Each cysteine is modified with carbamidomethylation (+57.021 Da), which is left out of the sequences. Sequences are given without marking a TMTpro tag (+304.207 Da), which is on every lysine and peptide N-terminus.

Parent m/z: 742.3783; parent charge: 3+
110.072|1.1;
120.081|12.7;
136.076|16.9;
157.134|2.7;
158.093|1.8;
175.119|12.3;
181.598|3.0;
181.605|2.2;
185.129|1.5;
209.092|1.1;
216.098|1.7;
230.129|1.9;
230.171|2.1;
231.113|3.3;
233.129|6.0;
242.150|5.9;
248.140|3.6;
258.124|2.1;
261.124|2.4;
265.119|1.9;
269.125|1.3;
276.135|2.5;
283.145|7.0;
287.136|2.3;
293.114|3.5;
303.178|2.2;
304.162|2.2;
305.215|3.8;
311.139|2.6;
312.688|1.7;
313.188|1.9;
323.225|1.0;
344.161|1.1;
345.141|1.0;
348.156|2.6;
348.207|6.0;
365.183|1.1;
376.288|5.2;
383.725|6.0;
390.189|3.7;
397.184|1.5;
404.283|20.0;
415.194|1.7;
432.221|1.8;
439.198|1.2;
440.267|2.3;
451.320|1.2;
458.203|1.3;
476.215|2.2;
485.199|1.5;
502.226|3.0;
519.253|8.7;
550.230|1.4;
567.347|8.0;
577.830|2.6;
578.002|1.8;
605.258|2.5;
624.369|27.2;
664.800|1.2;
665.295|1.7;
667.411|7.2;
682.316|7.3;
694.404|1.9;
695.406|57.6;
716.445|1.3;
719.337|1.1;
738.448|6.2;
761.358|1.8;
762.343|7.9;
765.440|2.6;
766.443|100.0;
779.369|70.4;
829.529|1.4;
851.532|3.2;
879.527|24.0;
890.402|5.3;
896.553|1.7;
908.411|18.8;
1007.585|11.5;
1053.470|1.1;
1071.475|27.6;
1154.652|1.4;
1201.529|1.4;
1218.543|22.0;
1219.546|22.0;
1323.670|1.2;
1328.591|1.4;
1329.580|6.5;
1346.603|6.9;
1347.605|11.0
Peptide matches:
1. VYGAAIQFYEPYSQER: secure, 99%
Mods: only the fixed ones; Calculated monoisotopic mass: 2224.1125 Da; Bonds covered: 15 of 15; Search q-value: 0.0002; Source protein: DENN domain-containing protein 4C (Dennd4c, A6H8H2)
Labelled peaks: 120.081 is immonium F, 136.076 is immonium Y, 157.134 is int AI-CO, 158.093 is y1-NH3, 175.119 is y1, 185.129 is int AI, 216.098 is int SQ, 233.129 is int PY-CO, 242.150 is int IQ, 248.140 is int QF-CO, 261.124 is int PY, 265.119 is int YE-CO, 276.135 is int QF, 283.145 is int FY-CO, 287.136 is y2-NH3, 293.114 is int YE, 304.162 is y2, 305.215 is intact tag, 311.139 is int FY, 313.188 is int AIQ, 345.141 is int SQE, 348.156 is int PYS, 376.288 is a1, 390.189 is y6^2, 404.283 is b1, 415.194 is y3-NH3, 432.221 is y3, 439.198 is int QFY, 476.215 is int PYSQ, 502.226 is y4-NH3, 519.253 is y4, 567.347 is b2, 605.258 is int PYSQE, 624.369 is b3, 664.800 is y10-H2O^2, 665.295 is y5-NH3, 667.411 is a4, 682.316 is y5, 695.406 is b4, 738.448 is a5, 761.358 is y6-H2O, 762.343 is y6-NH3, 766.443 is b5, 779.369 is y6, 851.532 is a6, 879.527 is b6, 890.402 is y7-H2O, 908.411 is y7, 1007.585 is b7, 1053.470 is y8-H2O, 1071.475 is y8, 1154.652 is b8, 1218.543 is y9, 1219.546 is y9+i, 1328.591 is y10-H2O, 1329.580 is y10-NH3, 1346.603 is y10, 1347.605 is y10+i

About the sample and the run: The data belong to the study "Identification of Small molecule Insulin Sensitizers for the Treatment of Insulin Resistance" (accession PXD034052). Sampled organism(s): Mus musculus. Recorded for this sample: multiplex: pooled TMTpro-16plex channels of mixed experimental conditions. The digest was prepared with trypsin. Acquisition: HCD on Orbitrap Eclipse.